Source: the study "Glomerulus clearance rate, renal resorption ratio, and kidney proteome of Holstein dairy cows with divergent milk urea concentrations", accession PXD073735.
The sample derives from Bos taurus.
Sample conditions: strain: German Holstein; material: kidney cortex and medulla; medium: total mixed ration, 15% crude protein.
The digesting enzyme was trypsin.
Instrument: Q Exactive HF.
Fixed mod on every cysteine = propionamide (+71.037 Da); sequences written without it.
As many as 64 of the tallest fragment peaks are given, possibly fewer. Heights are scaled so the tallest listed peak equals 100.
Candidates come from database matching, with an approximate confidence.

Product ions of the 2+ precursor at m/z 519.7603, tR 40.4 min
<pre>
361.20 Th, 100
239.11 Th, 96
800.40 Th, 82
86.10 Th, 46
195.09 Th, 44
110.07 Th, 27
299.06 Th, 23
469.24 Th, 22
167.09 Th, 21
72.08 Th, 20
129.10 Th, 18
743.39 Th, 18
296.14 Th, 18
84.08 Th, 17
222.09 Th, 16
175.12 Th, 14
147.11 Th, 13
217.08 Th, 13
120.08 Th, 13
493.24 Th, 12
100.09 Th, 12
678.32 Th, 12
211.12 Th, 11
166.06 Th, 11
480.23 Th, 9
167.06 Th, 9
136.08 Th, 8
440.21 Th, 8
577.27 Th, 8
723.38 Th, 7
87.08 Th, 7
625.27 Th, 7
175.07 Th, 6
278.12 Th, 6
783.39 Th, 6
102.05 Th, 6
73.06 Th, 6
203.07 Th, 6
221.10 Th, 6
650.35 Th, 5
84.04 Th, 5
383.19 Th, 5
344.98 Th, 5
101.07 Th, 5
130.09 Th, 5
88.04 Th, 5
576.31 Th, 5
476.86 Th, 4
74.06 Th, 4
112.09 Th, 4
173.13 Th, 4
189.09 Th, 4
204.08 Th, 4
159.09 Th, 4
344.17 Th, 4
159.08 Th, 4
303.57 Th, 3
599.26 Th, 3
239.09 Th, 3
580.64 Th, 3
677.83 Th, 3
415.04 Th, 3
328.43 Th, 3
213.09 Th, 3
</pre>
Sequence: THGPLGDWR
Confidence in the match: very high, 99%
Modified residues: none | Formula: C46H67N15O13 | Monoisotopic mass: 1037.5043 Da | Precursor mass error: +1.7 ppm | Matched intensity: 63% | Cleavages seen: 5 of 8 | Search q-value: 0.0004 | Organism: Bos taurus | Peptide ends: one end was not made by the enzyme
Assigned peaks: 175.12 y1, 361.20 y2, 743.39 y6, 800.40 y7, 469.24 y8^2, 239.11 b2, 296.14 b3, 678.32 b7, 344.17 y2-NH3, 783.39 y7-NH3, 221.10 b2-H2O, 278.12 b3-H2O, 74.06 a1, 211.12 a2, 167.09 internal HG-CO, 195.09 internal HG, 383.19 internal PLGD, 86.10 immonium L/I, 88.04 immonium D, 110.07 immonium H, 112.09 immonium R-NH3, 159.09 immonium W